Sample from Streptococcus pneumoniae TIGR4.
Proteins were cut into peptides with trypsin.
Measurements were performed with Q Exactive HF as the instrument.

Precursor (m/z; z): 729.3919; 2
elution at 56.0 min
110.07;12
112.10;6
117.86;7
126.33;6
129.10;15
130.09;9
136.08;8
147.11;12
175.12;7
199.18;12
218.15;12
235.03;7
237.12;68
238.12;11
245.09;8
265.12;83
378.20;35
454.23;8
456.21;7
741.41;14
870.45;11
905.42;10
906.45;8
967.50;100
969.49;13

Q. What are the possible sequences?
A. TYLLPETAASHVR
Probability correct: 0.99

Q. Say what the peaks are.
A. 110.07 = H immonium, 136.08 = Y immonium, 175.12 = y1, 237.12 = a2, 265.12 = b2, 378.20 = b3, 741.41 = y7, 870.45 = y8, 967.50 = y9

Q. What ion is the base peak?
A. m/z 967.50 represents y9, namely the last 9 residues (PETAASHVR), charge 1+.

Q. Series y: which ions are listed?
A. y1, y7, y8 and y9.

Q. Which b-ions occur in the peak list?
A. b2 and b3.